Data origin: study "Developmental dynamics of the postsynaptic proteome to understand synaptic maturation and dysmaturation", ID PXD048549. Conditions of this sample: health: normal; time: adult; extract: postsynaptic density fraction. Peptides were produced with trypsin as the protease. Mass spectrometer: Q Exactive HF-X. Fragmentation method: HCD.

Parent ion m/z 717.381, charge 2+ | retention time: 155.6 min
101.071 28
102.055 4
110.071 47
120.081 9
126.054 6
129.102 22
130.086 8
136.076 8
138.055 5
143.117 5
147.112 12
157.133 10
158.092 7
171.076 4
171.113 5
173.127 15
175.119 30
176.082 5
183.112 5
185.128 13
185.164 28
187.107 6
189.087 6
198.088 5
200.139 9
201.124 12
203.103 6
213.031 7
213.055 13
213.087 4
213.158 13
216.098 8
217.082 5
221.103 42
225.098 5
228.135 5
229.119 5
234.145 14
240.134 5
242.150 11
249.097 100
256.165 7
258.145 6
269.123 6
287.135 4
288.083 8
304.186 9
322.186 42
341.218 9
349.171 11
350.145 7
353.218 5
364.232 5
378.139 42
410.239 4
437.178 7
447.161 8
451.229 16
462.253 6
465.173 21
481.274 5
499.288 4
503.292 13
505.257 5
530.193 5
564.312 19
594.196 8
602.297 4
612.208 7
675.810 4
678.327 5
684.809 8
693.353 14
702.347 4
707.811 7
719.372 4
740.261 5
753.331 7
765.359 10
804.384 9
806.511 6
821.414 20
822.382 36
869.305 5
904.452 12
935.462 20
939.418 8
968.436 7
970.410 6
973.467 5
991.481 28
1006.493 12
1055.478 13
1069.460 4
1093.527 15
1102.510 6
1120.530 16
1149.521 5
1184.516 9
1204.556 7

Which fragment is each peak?
101.071 = imm Q, 102.055 = imm E, 129.102 = y1-H2O, 130.086 = y1-NH3, 147.112 = y1, 185.164 = a2, 213.158 = b2, 234.145 = y2, 341.218 = b3, 349.171 = y3, 410.239 = b4-H2O, 462.253 = y4, 481.274 = b5-H2O, 499.288 = b5, 602.297 = y12-H2O^2, 678.327 = y6, 765.359 = y7, 822.382 = y8, 935.462 = y9, 1006.493 = y10, 1093.527 = y11, 1204.556 = y12-NH3

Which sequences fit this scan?
  VIQSALGSSEIDSK	firm

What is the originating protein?
Catenin delta-2 (Ctnnd2, O35927, Mus musculus), residues 743 to 756; number of other genes with the same peptide: 1.

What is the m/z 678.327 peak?
Assignment for m/z 678.327: y6, i.e. the last 6 residues (SEIDSK), charge 1+.

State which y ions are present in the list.
y1, y2, y3, y4, y6, y7, y8, y9, y10 and y11.

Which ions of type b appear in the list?
b2, b3 and b5.